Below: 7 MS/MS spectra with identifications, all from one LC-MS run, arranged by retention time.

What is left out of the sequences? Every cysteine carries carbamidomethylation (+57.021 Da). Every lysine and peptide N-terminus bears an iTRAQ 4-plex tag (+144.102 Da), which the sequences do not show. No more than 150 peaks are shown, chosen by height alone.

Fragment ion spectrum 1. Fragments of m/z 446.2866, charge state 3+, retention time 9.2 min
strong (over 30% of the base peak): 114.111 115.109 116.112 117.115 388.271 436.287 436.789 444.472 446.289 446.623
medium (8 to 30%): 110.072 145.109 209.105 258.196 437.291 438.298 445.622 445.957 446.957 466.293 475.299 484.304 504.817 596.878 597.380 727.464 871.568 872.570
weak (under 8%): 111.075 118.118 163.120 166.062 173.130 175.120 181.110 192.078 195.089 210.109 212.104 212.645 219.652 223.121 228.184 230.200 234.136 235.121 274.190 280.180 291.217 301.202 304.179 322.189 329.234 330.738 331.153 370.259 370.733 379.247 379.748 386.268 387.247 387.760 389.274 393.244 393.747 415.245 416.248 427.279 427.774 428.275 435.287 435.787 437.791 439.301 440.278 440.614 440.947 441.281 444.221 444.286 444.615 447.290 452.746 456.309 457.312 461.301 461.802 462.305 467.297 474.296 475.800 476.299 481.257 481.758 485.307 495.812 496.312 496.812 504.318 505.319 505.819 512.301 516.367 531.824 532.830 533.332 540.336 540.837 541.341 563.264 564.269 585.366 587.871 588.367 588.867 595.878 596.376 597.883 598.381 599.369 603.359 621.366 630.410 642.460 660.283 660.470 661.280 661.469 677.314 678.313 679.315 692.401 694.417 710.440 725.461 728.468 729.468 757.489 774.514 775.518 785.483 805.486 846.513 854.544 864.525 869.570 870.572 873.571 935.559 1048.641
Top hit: LAHPNKPK
Confidence: 99%
Not ruled out: none close
Intensity explained: 73%
Measured neutral mass: 1335.838 Da
Assignments:
110.07	Imm-H
111.08	Imm-H iso1
114.11	tag reporter
115.11	tag reporter
116.11	tag reporter
117.12	tag reporter
118.12	tag reporter iso1
145.11	cleaved tag
181.11	int(AH-CO)
209.11	int(AH)
210.11	int(AH) iso1
212.10	int(PN)
230.20	a1
235.12	int(HP)
258.20	b1
274.19	y1-NH3
291.22	y1
329.23	b2
330.74	y3++
370.26	y2-H2O
379.25	y4-NH3++
379.75	y4-NH3++ iso1
387.25	int(NK)
387.76	y4++
388.27	y2
389.27	y2 iso1
427.77	y5-NH3++
428.28	y5-NH3++ iso1
436.29	y5++
436.79	y5++ iso1
437.29	y5++ iso2
437.79	y5++ iso3
438.30	a3
439.30	a3 iso1
440.61	precursor-NH3+++
440.95	precursor-NH3+++ iso1
441.28	precursor-NH3+++ iso2
446.29	precursor+++
446.62	precursor+++ iso1
446.96	precursor+++ iso2
447.29	precursor+++ iso3
466.29	b3
467.30	b3 iso1
475.30	b6++
475.80	b6++ iso1
476.30	b6++ iso2
484.30	int(PNK)
485.31	int(PNK) iso1
504.82	y6++
505.32	y6++ iso1
505.82	y6++ iso2
531.82	y7-NH3++
540.34	y7++
540.84	y7++ iso1
541.34	y7++ iso2
621.37	int(HPNK)
642.46	y3-H2O
660.47	y3
661.47	y3 iso1
757.49	y4-NH3
774.51	y4
775.52	y4 iso1
854.54	y5-NH3
871.57	y5
872.57	y5 iso1
873.57	y5 iso2

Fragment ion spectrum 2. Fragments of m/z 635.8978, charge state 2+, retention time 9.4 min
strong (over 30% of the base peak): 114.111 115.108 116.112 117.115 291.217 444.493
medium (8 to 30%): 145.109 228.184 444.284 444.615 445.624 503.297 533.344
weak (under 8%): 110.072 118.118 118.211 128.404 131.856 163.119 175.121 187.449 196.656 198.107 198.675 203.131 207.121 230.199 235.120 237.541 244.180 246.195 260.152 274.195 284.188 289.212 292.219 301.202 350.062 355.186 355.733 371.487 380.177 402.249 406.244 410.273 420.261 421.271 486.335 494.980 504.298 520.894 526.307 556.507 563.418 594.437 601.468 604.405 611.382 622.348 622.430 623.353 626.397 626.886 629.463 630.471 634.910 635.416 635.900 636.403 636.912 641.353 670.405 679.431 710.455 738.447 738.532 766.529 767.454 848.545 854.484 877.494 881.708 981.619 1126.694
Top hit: KSPHLEK
Confidence: 99%
Not ruled out: none close
Intensity explained: 65%
Measured neutral mass: 1269.781 Da
Assignments:
110.07	Imm-H
114.11	tag reporter
115.11	tag reporter
116.11	tag reporter
117.12	tag reporter
118.12	tag reporter iso1
145.11	cleaved tag
291.22	y1
292.22	y1 iso1
402.25	y2-H2O
420.26	y2
421.27	y2 iso1
486.34	b2-H2O
533.34	y3
626.89	precursor-H2O++
635.90	precursor++
636.40	precursor++ iso1
636.91	precursor++ iso2
670.41	y4
710.46	a4
738.45	b4
767.45	y5
854.48	y6

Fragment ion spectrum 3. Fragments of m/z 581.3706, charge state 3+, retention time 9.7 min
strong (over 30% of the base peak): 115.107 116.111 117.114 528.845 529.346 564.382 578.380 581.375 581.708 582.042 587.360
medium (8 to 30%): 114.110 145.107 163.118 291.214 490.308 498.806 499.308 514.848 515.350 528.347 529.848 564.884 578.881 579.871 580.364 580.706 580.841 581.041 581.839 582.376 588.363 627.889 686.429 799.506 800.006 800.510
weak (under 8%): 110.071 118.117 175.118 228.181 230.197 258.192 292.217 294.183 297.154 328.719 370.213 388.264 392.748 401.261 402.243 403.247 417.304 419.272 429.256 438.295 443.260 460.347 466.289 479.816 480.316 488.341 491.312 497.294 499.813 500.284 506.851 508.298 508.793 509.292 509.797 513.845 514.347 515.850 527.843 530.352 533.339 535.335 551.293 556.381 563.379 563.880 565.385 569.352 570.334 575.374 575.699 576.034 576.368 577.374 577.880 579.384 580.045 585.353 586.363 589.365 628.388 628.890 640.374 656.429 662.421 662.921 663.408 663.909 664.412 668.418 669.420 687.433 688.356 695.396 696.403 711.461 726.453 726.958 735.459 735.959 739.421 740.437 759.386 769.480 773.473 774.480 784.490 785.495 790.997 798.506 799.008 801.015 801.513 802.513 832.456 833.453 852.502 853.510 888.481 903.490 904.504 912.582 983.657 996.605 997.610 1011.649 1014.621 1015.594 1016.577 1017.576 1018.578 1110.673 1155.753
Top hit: KAPAQKVPAQK
Confidence: 90%
Not ruled out: none close
Intensity explained: 66%
Measured neutral mass: 1741.090 Da
Assignments:
114.11	tag reporter
115.11	tag reporter
116.11	tag reporter
117.11	tag reporter
118.12	tag reporter iso1
145.11	cleaved tag
291.21	y1
292.22	y1 iso1
294.18	y4++
297.15	int(PAQ)
328.72	b4++
392.75	b5++
401.26	y2-H2O
402.24	y2-NH3
403.25	y2-NH3 iso1
417.30	b1
419.27	y2
460.35	a2
479.82	y6++
480.32	y6++ iso1
488.34	b2
490.31	y3
491.31	y3 iso1
528.85	b6++
529.35	b6++ iso1
529.85	b6++ iso2
530.35	b6++ iso3
535.34	y7-NH3++
569.35	y4-H2O
570.33	y4-NH3
575.37	precursor-H2O+++
575.70	precursor-NH3+++
576.03	precursor-NH3+++ iso1
576.37	precursor-NH3+++ iso2
578.38	b7++
578.88	b7++ iso1
579.38	b7++ iso2
581.38	precursor+++
581.71	precursor+++ iso1
582.04	precursor+++ iso2
582.38	precursor+++ iso3
587.36	y4
588.36	y4 iso1
589.37	y4 iso2
627.89	y9++
628.39	y9++ iso1
628.89	y9++ iso2
656.43	b4
662.42	b9++
662.92	b9++ iso1
663.41	y10++
663.91	y10++ iso1
664.41	y10++ iso2
668.42	int(PAQKV)
669.42	int(PAQKV) iso1
686.43	y5
687.43	y5 iso1
726.45	b10++
726.96	b10++ iso1
784.49	b5
785.50	b5 iso1
1155.75	b7

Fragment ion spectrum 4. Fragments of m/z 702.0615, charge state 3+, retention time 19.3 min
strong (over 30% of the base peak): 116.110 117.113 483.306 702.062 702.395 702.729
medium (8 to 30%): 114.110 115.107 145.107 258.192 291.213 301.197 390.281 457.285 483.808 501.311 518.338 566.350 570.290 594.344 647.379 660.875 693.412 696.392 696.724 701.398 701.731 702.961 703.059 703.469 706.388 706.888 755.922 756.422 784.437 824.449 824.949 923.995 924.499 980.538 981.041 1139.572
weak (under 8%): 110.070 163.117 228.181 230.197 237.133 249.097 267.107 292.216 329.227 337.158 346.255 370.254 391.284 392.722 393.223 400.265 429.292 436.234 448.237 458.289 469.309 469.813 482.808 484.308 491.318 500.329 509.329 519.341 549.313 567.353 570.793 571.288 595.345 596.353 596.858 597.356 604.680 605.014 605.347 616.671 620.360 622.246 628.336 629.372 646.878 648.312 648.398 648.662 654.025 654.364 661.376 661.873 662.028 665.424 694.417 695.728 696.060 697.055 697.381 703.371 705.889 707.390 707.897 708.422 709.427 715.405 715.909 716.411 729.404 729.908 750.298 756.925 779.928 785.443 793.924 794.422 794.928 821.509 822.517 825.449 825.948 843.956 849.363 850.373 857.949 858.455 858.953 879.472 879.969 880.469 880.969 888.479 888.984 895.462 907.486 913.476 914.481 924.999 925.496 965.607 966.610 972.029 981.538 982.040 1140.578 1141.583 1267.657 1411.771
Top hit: LAQHVKPEEHEQVK
Confidence: 90%
Not ruled out: none close
Intensity explained: 83%
Measured neutral mass: 2103.163 Da
Assignments:
110.07	Imm-H
114.11	tag reporter
115.11	tag reporter
116.11	tag reporter
117.11	tag reporter
145.11	cleaved tag
230.20	a1
237.13	int(HV)
249.10	int(EH-H2O)
258.19	b1
267.11	int(EH)
291.21	y1
292.22	y1 iso1
329.23	b2
337.16	int(AQH)
370.25	int(KP)
390.28	y2
391.28	y2 iso1
392.72	y5++
393.22	y5++ iso1
429.29	a3
436.23	int(AQHV)
448.24	y6-H2O++
457.29	b3
458.29	b3 iso1
483.31	b6++
483.81	b6++ iso1
484.31	b6++ iso2
500.33	y3-H2O
501.31	y3-NH3
509.33	int(HVK)
518.34	y3
519.34	y3 iso1
566.35	a4
567.35	a4 iso1
570.29	y8++
570.79	y8++ iso1
571.29	y8++ iso2
594.34	b4
595.35	b4 iso1
596.35	b8++
596.86	b8++ iso1
597.36	b8++ iso2
622.25	int(PEEHE)
628.34	int(KPEE)
629.37	y4-H2O
647.38	y4
660.88	b9++
661.38	b9++ iso1
661.87	b9++ iso2
665.42	a5
693.41	b5
694.42	b5 iso1
696.06	precursor-H2O+++
696.39	precursor-NH3+++
696.72	precursor-NH3+++ iso1
697.06	precursor-NH3+++ iso2
697.38	y9-H2O++
702.06	precursor+++
702.40	precursor+++ iso1
702.73	precursor+++ iso2
703.06	precursor+++ iso3
706.39	y9++
706.89	y9++ iso1
707.39	y9++ iso2
707.90	y9++ iso3
729.40	b10++
729.91	b10++ iso1
750.30	int(PEEHEQ)
755.92	y10++
756.42	y10++ iso1
756.93	y10++ iso2
784.44	y5
785.44	y5 iso1
793.92	b11++
794.42	b11++ iso1
794.93	b11++ iso2
824.45	y11++
824.95	y11++ iso1
825.45	y11++ iso2
825.95	y11++ iso3
857.95	b12++
858.46	b12++ iso1
858.95	b12++ iso2
879.47	y12-H2O++
879.97	y12-NH3++
880.47	y12-NH3++ iso1
880.97	y12-NH3++ iso2
888.48	y12++
888.98	y12++ iso1
895.46	y6-H2O
907.49	b13++
913.48	y6
914.48	y6 iso1
924.00	y13++
924.50	y13++ iso1
925.00	y13++ iso2
925.50	y13++ iso3
965.61	b6
966.61	b6 iso1
1139.57	y8
1140.58	y8 iso1
1141.58	y8 iso2
1411.77	y9

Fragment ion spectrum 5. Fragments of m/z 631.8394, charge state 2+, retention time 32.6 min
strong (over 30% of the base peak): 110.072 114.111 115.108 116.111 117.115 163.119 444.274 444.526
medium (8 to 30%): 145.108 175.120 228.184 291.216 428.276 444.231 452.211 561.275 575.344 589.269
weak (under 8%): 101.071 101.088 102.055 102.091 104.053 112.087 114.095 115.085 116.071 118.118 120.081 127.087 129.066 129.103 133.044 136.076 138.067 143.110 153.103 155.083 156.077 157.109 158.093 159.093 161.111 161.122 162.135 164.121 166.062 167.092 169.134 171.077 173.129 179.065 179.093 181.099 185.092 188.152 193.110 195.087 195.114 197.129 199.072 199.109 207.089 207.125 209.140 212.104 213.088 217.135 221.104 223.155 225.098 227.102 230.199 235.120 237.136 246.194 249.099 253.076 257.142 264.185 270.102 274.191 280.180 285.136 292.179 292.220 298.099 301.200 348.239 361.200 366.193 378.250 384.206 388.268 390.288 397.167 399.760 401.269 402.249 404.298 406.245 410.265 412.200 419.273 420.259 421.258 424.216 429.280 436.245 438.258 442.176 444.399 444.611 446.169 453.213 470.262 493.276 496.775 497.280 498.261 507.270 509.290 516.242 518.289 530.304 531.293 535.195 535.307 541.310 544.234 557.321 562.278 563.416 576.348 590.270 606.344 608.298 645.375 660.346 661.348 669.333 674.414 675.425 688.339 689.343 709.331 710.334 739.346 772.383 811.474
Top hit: FCHVFHK
Confidence: 99%
Not ruled out: none close
Intensity explained: 61%
Measured neutral mass: 1261.664 Da
Assignments:
110.07	Imm-H
114.11	tag reporter
115.11	tag reporter
116.11	tag reporter
117.12	tag reporter
118.12	tag reporter iso1
120.08	Imm-F
133.04	Imm-C(cam)
145.11	cleaved tag
264.19	a1
274.19	y1-NH3
291.22	y1
292.18	b1
292.22	y1 iso1
384.21	int(HVF)
397.17	int(CHV)
406.25	y5++
410.27	y2-H2O
424.22	a2
428.28	y2
429.28	y2 iso1
452.21	b2
453.21	b2 iso1
544.23	int(CHVF)
561.28	a3
562.28	a3 iso1
575.34	y3
576.35	y3 iso1
589.27	b3
590.27	b3 iso1
660.35	a4
661.35	a4 iso1
674.41	y4
675.43	y4 iso1
688.34	b4
689.34	b4 iso1
811.47	y5

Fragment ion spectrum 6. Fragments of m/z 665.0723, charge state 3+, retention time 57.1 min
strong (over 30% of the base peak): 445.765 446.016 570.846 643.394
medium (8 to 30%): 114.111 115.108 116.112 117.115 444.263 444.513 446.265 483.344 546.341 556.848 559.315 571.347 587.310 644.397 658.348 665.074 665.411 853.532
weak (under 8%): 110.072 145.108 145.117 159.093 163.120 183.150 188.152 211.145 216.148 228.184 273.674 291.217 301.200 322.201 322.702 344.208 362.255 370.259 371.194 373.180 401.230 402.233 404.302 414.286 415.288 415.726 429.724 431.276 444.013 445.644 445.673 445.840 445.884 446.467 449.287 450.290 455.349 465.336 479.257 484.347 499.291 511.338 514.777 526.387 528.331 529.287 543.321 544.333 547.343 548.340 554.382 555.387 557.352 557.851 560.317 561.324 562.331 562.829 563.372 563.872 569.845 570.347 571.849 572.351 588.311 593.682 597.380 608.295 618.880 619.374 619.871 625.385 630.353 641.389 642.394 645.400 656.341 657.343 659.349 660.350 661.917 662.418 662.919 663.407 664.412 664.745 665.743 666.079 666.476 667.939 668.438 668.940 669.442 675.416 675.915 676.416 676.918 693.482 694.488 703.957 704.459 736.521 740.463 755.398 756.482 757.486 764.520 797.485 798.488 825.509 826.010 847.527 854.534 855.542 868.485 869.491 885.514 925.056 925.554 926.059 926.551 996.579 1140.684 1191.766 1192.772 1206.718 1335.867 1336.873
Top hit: AQGWAPLKPLPPSAK
Confidence: 99%
Not ruled out: none close
Intensity explained: 59%
Measured neutral mass: 1992.195 Da
Assignments:
114.11	tag reporter
115.11	tag reporter
116.11	tag reporter
117.12	tag reporter
145.11	cleaved tag
159.09	Imm-W
183.15	int(PL-CO)
188.15	a1
211.15	int(PL)
216.15	b1
273.67	y4++
291.22	y1
322.20	y5++
322.70	y5++ iso1
344.21	b2
362.26	y2
370.26	int(KP)
401.23	b3
402.23	b3 iso1
431.28	y3-H2O
449.29	y3
450.29	y3 iso1
483.34	int(PLK)
484.35	int(PLK) iso1
528.33	y4-H2O
546.34	y4
547.34	y4 iso1
548.34	y4 iso2
554.38	int(APLK)
555.39	int(APLK) iso1
559.32	a4
560.32	a4 iso1
561.32	a4 iso2
562.33	b8-NH3++
562.83	b8-NH3++ iso1
563.37	y8++
563.87	y8++ iso1
570.85	b8++
571.35	b8++ iso1
571.85	b8++ iso2
572.35	b8++ iso3
587.31	b4
588.31	b4 iso1
619.37	b9++
619.87	b9++ iso1
625.39	y5-H2O
630.35	a5
643.39	y5
644.40	y5 iso1
645.40	y5 iso2
658.35	b5
659.35	b5 iso1
660.35	b5 iso2
665.07	precursor+++
665.41	precursor+++ iso1
665.74	precursor+++ iso2
666.08	precursor+++ iso3
668.44	y10++
668.94	y10++ iso1
669.44	y10++ iso2
675.92	b10++
676.42	b10++ iso1
676.92	b10++ iso2
693.48	int(PLKPL)
694.49	int(PLKPL) iso1
703.96	y11++
704.46	y11++ iso1
755.40	b6
756.48	y6
757.49	y6 iso1
825.51	y13++
826.01	y13++ iso1
853.53	y7
854.53	y7 iso1
855.54	y7 iso2
868.49	b7
869.49	b7 iso1
1140.68	b8
1335.87	y10
1336.87	y10 iso1

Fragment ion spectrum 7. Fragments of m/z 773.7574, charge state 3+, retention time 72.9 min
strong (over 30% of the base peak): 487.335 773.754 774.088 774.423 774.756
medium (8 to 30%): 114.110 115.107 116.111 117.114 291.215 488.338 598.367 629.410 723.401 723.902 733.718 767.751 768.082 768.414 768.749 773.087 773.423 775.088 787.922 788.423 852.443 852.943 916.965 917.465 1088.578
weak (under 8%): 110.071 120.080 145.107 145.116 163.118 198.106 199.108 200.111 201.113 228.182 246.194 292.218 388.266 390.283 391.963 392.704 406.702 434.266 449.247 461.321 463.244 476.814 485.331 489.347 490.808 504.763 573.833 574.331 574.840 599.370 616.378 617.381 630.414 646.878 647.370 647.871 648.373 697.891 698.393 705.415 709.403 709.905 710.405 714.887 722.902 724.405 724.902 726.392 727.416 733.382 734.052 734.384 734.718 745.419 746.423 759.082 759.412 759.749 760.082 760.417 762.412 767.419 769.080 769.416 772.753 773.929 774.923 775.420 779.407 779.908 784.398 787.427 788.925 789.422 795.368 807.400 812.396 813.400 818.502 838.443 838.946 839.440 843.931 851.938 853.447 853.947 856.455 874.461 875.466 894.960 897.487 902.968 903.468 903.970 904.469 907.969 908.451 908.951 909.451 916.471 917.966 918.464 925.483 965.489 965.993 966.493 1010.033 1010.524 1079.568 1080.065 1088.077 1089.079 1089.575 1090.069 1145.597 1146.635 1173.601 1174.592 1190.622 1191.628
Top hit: RGFCFITFKEEEPVK
Confidence: 99%
Not ruled out: none close
Intensity explained: 76%
Measured neutral mass: 2318.250 Da
Assignments:
114.11	tag reporter
115.11	tag reporter
116.11	tag reporter
117.11	tag reporter
120.08	Imm-F
145.11	cleaved tag
291.22	y1
292.22	y1 iso1
390.28	y2
406.70	b5++
463.24	b6++
487.34	y3
488.34	y3 iso1
489.35	y3 iso2
504.76	b7-H2O++
573.83	y7++
574.33	y7++ iso1
574.84	y7++ iso2
598.37	y4-H2O
599.37	y4-H2O iso1
616.38	y4
617.38	y4 iso1
647.37	y8++
647.87	y8++ iso1
648.37	y8++ iso2
697.89	y9++
698.39	y9++ iso1
714.89	b9-NH3++
723.40	b9++
723.90	b9++ iso1
724.41	b9++ iso2
724.90	b9++ iso3
727.42	y5-H2O
745.42	y5
746.42	y5 iso1
767.75	precursor-H2O+++
768.08	precursor-NH3+++
768.41	precursor-NH3+++ iso1
768.75	precursor-NH3+++ iso2
769.08	precursor-NH3+++ iso3
773.75	precursor+++
774.09	precursor+++ iso1
774.42	precursor+++ iso2
774.76	precursor+++ iso3
779.41	b10-NH3++
779.91	b10-NH3++ iso1
784.40	a5
787.92	b10++
788.42	b10++ iso1
788.93	b10++ iso2
789.42	b10++ iso3
795.37	b5-NH3
812.40	b5
813.40	b5 iso1
843.93	b11-NH3++
852.44	b11++
852.94	b11++ iso1
853.45	b11++ iso2
853.95	b11++ iso3
856.46	y6-H2O
874.46	y6
875.47	y6 iso1
897.49	a6
908.45	b6-NH3
909.45	b6-NH3 iso1
916.97	b12++
917.47	b12++ iso1
917.97	b12++ iso2
918.46	b12++ iso3
925.48	b6
965.49	b13++
965.99	b13++ iso1
966.49	b13++ iso2
1010.03	y14++
1010.52	y14++ iso1
1145.60	a8
1173.60	b8
1174.59	b8 iso1

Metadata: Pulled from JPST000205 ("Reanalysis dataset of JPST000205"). The biological source of the sample is Homo sapiens. Quantitative proteomics comparing a metastatic clone of the colorectal cancer cell line HCT116 with its non-metastatic parent clone. Samples were iTRAQ 4-plex labelled (metastatic: 116/117. Sample conditions: strain: HCT116; material: cells; health: colorectal cancer; itraq mix: metastatic clone (116, 117) vs non-metastatic parent clone (114, 115). The sample was digested using trypsin. The mass spectrometer used for acquisition was LTQ Orbitrap Velos.